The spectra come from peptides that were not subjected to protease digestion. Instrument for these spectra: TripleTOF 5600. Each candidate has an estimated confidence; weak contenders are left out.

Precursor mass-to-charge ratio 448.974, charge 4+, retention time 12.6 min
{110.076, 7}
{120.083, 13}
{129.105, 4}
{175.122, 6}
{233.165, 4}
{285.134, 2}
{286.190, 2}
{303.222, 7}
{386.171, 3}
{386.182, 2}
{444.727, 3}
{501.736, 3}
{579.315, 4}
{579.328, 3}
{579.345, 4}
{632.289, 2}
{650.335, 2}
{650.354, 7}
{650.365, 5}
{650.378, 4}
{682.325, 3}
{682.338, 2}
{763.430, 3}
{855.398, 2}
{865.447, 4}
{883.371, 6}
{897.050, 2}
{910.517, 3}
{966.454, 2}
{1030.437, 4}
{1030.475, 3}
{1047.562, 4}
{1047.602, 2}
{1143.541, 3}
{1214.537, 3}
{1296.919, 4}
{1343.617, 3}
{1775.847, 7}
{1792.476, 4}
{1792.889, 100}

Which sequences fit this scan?
DNRM(ox)VNHFIAEFKR
Reliability: secure

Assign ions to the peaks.
* 120.08 = immonium F
* 175.12 = y1
* 286.19 = y2-NH3
* 386.18 = b3
* 444.73 = p-NH3 4+
* 579.33 = y4
* 632.29 = b5
* 650.37 = y5
* 682.33 = b6-CH4SO
* 855.40 = a7
* 883.37 = b7
* 910.52 = y7
* 966.45 = b8-CH4SO
* 1030.44 = b8
* 1047.56 = y8
* 1143.54 = b9
* 1343.62 = b11
* 1792.89 = p

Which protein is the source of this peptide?
Heat shock cognate 71 kDa protein (HSPA8, P11142), residues 234 to 247.

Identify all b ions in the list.
b3, b5, b7, b8, b9 and b11.